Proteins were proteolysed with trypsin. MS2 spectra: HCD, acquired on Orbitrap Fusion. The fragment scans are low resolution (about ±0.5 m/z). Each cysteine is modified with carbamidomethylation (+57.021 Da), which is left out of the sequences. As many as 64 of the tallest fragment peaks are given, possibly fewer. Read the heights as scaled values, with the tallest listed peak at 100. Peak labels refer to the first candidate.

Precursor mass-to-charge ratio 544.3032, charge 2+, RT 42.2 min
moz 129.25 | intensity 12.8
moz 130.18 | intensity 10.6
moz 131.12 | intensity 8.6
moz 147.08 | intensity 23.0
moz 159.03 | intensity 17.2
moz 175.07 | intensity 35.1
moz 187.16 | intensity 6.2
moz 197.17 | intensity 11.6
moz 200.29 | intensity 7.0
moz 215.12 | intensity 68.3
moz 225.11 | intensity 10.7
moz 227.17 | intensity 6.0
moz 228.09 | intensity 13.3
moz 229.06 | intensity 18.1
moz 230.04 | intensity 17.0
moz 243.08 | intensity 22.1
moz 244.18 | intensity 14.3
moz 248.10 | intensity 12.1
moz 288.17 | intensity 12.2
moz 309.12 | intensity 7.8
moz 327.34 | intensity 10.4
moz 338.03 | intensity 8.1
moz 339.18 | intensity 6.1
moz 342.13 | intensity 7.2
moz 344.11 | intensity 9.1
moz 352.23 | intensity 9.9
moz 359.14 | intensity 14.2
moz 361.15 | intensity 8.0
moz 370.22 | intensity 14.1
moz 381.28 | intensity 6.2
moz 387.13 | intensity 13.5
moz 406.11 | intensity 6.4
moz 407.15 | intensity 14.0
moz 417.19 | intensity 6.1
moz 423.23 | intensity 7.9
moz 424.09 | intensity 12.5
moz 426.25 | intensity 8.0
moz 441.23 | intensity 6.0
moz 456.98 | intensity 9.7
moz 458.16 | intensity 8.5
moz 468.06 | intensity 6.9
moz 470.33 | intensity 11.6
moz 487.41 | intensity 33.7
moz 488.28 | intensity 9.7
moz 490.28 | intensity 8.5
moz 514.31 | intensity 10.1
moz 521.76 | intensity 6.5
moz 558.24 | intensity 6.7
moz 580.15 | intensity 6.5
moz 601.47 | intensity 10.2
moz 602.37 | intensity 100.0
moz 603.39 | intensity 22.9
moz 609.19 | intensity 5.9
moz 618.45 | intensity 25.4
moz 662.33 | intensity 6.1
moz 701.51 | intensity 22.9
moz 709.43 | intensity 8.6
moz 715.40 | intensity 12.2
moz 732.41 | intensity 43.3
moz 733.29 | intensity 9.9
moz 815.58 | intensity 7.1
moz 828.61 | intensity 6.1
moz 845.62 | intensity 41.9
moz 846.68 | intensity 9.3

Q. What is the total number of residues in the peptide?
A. Peptide length = 9 residues.

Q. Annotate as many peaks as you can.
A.
147.08 y1
215.12 a2
225.11 b2-H2O
243.08 b2
248.10 y2
361.15 y3
423.23 y7++
470.33 b4
490.28 y4
618.45 y5
709.43 b6-H2O
715.40 y6-NH3
732.41 y6
733.29 y6 isotope
845.62 y7
846.68 y7 isotope

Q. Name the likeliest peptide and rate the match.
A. ELLNQELTK (99%)